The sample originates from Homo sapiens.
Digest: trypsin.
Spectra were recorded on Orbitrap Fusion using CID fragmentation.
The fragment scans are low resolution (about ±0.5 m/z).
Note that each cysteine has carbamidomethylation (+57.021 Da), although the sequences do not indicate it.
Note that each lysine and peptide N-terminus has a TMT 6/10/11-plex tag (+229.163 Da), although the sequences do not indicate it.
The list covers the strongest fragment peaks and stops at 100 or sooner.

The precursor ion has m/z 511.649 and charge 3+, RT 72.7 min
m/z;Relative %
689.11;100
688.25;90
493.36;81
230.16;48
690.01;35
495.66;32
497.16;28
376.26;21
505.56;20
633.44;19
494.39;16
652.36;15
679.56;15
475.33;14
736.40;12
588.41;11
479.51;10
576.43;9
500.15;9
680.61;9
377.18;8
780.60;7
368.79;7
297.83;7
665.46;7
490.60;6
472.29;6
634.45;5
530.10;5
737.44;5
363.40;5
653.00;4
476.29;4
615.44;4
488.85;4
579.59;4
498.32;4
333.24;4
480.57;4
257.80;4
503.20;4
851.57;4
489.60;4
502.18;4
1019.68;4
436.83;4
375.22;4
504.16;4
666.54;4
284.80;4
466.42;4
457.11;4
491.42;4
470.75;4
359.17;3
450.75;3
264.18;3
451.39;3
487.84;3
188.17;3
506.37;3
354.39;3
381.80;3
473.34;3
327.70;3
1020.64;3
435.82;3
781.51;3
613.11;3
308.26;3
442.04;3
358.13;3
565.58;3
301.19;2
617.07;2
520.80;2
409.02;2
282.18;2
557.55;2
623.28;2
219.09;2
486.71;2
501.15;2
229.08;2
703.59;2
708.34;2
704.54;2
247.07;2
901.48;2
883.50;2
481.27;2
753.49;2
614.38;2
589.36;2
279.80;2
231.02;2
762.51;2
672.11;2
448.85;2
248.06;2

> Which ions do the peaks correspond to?
| m/z | ion |
|---|---|
| 376.26 | y1 +K |
| 475.33 | y2 +V |
| 576.43 | y3 +T |
| 633.44 | y4 +G |
| 851.57 | y6 +AF |
| 1019.68 | y8 +PA |
| 588.41 | y9 2+ +R |
| 301.19 | b1 +A |
| 753.49 | b6 |
| 450.75 | b7 2+ +F |
| 479.51 | b8 2+ +G |
| 615.44 | y4-H2O |
| 476.29 | y2 isotope |
| 634.45 | y4 isotope |
| 1020.64 | y8 isotope |

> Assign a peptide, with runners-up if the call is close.
AGRPAAFGTVK (prob. 99%)

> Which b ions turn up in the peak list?
b1, b6, b7 and b8.

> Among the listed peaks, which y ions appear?
y1, y2, y3, y4, y6, y8 and y9.

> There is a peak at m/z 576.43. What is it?
m/z 576.43 is y3: the last 3 residues (TVK), charge 1+.